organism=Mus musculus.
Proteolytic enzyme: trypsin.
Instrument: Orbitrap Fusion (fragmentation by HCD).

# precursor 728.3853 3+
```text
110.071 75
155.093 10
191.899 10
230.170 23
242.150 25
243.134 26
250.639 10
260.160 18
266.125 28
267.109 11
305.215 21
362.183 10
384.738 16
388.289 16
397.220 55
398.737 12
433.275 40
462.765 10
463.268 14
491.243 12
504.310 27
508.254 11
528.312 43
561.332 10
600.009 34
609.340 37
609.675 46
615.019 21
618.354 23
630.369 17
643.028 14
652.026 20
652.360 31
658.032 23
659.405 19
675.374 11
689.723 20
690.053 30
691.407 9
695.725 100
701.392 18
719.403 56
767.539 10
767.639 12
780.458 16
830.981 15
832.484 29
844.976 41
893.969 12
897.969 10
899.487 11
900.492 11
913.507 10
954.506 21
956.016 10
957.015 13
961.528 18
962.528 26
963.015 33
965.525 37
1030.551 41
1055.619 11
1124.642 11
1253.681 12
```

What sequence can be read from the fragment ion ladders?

For the precursor at m/z 728.3853 in charge state 3+, the neutral mass is 2182.134 Da.

y ions in order from the C-terminus, measured from water plus a proton (19.018):
y2 260.160: +241.142 = a gap that fits L/I + Q (order open)
y3 397.220: +137.060 = H
y? 1055.619: +658.399 = a gap, left open
Whole peptide (MH+) minus the last y ion: 1127.52 = a gap, left open

b ladder, read from the N-terminal end, beginning with a proton (1.007):
b1 433.275: +432.268 = Q with the terminal +304.21
b2 504.310: +71.035 = A
b3 561.332: +57.022 = G
b4 618.354: +57.022 = G
b5 719.403: +101.049 = T
b6 832.484: +113.081 = L/I
b7 961.528: +129.044 = E

Given the precursor mass, the b ion at 961.528 and the y ion at 1055.619 break bonds that are 167.00 apart: S(+79.97)

That gives [+304.2071]-QAGGTLES[+79.9663][658.399]H[241.142]; these steps do not settle the rest. L stands for leucine or isoleucine, which have the same mass.

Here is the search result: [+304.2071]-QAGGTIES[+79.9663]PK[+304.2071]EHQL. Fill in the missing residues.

The gap of 658.399 is PK[+304.2071]E, calculated 658.397.
The gap of 241.142 is QL, calculated 241.143.
Its calculated mass is 2182.128 Da, and the precursor gives 2182.134.

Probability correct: 99%
What each peak is: 260.160 = y2 +QL; 397.220 = y3 +H; 1055.619 = y6 +PK[+304.2071]E; 528.312 = y6 2+; 433.275 = b1 +[+304.2071]-Q; 504.310 = b2 +A; 561.332 = b3 +G; 618.354 = b4 +G; 719.403 = b5 +T; 832.484 = b6 +I; 961.528 = b7 +E; 893.969 = b11 2+; 242.150 = y2-H2O; 243.134 = y2-NH3; 508.254 = y4-H2O; 1124.642 = y7-H3PO4; 1253.681 = y8-H3PO4; 701.392 = b5-H2O; 1030.551 = b8-H3PO4; 780.458 = b10-H3PO4 2+; 844.976 = b11-H3PO4 2+; 913.507 = b12-H3PO4 2+; 691.407 = a5; 695.725 = p-H3PO4 3+; 266.125 = HQ internal; 267.109 = EH internal; 659.405 = PK[+304.2071]E internal; 110.071 = imm. H; 305.215 = tag ion